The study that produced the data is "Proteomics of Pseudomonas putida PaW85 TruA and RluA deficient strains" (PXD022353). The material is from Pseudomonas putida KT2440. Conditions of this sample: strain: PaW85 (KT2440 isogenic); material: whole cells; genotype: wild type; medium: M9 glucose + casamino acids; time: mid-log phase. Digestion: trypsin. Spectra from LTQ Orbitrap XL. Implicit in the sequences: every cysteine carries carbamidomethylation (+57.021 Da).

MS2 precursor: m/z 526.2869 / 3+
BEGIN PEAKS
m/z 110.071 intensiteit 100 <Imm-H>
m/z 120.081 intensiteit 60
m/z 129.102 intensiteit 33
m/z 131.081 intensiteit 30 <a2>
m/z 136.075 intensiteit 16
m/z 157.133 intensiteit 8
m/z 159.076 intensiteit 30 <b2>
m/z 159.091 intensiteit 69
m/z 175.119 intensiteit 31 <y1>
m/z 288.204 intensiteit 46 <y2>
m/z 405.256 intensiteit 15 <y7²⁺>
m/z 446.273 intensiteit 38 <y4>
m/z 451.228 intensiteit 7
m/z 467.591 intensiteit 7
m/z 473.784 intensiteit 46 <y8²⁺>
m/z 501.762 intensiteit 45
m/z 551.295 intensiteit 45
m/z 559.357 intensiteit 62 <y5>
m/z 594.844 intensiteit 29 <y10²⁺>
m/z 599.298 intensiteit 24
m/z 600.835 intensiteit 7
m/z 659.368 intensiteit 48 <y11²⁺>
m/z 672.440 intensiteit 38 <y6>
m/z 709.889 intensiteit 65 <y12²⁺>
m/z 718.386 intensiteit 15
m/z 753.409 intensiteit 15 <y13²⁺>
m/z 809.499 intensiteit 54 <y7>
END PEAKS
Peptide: ASTEEIHHIIASLR
Confidence: firm, 99%
Calculated mass: 1575.8369 Da
Precursor error: +1.2 ppm
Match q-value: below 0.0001
Species: Pseudomonas putida
Neutral mass: 1575.839 Da